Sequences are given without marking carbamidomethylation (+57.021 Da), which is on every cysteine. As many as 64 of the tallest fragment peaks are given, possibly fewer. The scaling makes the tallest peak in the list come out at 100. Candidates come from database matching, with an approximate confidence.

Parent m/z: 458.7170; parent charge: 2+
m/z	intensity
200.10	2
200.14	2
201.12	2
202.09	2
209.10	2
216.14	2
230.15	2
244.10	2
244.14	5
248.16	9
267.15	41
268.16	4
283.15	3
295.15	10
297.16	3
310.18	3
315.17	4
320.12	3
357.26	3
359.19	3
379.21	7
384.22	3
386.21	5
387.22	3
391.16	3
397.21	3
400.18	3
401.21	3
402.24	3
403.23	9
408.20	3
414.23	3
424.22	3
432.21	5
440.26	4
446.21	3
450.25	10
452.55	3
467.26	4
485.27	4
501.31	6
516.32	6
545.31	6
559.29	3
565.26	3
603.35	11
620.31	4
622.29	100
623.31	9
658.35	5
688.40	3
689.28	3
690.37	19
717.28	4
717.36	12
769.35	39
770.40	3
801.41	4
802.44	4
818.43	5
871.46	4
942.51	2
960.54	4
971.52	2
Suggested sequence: FFGDAMTK, near certain
PTMs: none; Monoisotopic mass: 915.4160 Da; Mass error: +3.7 ppm; Explained intensity: 50%; Source protein: Oligomycin sensitivity conferral protein (ATPO, C1BEU0); Precursor neutral mass: 915.419 Da; Order not fixed by the main ion series: T7-K8
Ions assigned: 248.16 = y2 | 379.21 = y3 | 450.25 = y4 | 565.26 = y5 | 622.29 = y6 | 769.35 = y7 | 295.15 = b2 | 230.15 = y2-18 | 267.15 = a2 | 244.10 = internal GDA | 391.16 = internal FGDA

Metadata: The origin of the sample is Oncorhynchus mykiss. Conditions of this sample: material: posterior intestinal mucosa; treatment: Yersinia ruckeri biotype 2 (A7959-11) bath exposure; time: 3 days post exposure; extract: FASP tryptic digest. Cleaved with trypsin. Analysis was carried out on TripleTOF 5600.